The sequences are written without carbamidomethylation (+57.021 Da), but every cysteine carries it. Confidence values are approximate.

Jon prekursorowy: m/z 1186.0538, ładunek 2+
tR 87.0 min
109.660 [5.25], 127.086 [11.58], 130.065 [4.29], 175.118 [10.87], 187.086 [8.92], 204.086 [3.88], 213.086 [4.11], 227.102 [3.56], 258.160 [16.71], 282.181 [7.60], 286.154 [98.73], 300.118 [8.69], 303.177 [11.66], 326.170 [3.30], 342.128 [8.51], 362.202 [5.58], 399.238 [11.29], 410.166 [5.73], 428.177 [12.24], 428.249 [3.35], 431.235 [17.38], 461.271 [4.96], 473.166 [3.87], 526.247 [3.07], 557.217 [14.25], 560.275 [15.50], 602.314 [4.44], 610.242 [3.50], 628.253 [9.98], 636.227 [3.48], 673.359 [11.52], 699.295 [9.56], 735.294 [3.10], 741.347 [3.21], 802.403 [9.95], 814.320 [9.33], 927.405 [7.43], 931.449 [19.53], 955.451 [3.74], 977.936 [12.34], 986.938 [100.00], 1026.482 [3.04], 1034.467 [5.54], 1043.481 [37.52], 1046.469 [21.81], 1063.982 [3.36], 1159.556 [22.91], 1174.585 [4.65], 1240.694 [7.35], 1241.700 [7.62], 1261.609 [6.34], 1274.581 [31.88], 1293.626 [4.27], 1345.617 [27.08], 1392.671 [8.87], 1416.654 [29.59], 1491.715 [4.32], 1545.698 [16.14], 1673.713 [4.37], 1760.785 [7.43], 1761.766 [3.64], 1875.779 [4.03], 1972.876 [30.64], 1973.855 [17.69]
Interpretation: VWLPDSQEAADLDEELEQQR
ID confidence: high
Close rivals: none in contention
Modified residues: none; Molecular formula: C101H155N27O39; Precursor error: -1.9 ppm; Bond coverage: 16 of 19; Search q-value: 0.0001; Source protein: Photolyase/cryptochrome alpha/beta domain-containing protein (AXG93_473s1220, A0A176W3P9); Protein positions: 691-710; Measured neutral mass: 2370.093 Da; Order taken from the database: V1-W2, P4-D5, S6-Q7
Ions assigned:
109.660 [5.25] (unknown), 127.086 [11.58] (unknown), 130.065 [4.29] (unknown), 175.118 [10.87] (y1+), 187.086 [8.92] (unknown), 204.086 [3.88] (unknown), 213.086 [4.11] (PD internal), 227.102 [3.56] (unknown), 258.160 [16.71] (a2+), 282.181 [7.60] (unknown), 286.154 [98.73] (b2+), 300.118 [8.69] (PDS internal), 303.177 [11.66] (y2+), 326.170 [3.30] (LPD internal), 342.128 [8.51] (unknown), 362.202 [5.58] (unknown), 399.238 [11.29] (b3+), 410.166 [5.73] (unknown), 428.177 [12.24] (PDSQ internal), 428.249 [3.35] (unknown), 431.235 [17.38] (y3+), 461.271 [4.96] (unknown), 473.166 [3.87] (unknown), 526.247 [3.07] (unknown), 557.217 [14.25] (PDSQE internal), 560.275 [15.50] (y4+), 602.314 [4.44] (unknown), 610.242 [3.50] (unknown), 628.253 [9.98] (PDSQEA internal), 636.227 [3.48] (unknown), 673.359 [11.52] (y5+), 699.295 [9.56] (unknown), 735.294 [3.10] (unknown), 741.347 [3.21] (unknown), 802.403 [9.95] (y6+), 814.320 [9.33] (unknown), 927.405 [7.43] (unknown), 931.449 [19.53] (y7+), 955.451 [3.74] (b8+), 977.936 [12.34] (y17-H2O++), 986.938 [100.00] (y17++), 1026.482 [3.04] (b9+), 1034.467 [5.54] (y18-H2O++), 1043.481 [37.52] (y18++), 1046.469 [21.81] (y8+), 1063.982 [3.36] (unknown), 1159.556 [22.91] (y9+), 1174.585 [4.65] (unknown), 1240.694 [7.35] (unknown), 1241.700 [7.62] (unknown), 1261.609 [6.34] (unknown), 1274.581 [31.88] (y10+), 1293.626 [4.27] (unknown), 1345.617 [27.08] (y11+), 1392.671 [8.87] (unknown), 1416.654 [29.59] (y12+), 1491.715 [4.32] (unknown), 1545.698 [16.14] (y13+), 1673.713 [4.37] (unknown), 1760.785 [7.43] (y15+), 1761.766 [3.64] (unknown), 1875.779 [4.03] (unknown), 1972.876 [30.64] (y17+), 1973.855 [17.69] (unknown)

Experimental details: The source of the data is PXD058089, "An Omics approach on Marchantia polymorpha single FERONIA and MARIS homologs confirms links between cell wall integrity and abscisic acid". The material is from Marchantia polymorpha. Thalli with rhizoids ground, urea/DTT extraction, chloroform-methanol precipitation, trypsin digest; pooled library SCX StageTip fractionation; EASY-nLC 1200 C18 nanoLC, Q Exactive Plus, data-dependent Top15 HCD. The sample: run type: fraction series; material: thallus with rhizoids; pooled conditions: Tak-1, Tak-2, Mpfer-1, Mpmri-1; extract: strong cation exchange fractionation; fraction: SCX fraction 5. Peptides were produced with trypsin as the protease. The instrument was Q Exactive Plus, and the fragmentation method was HCD.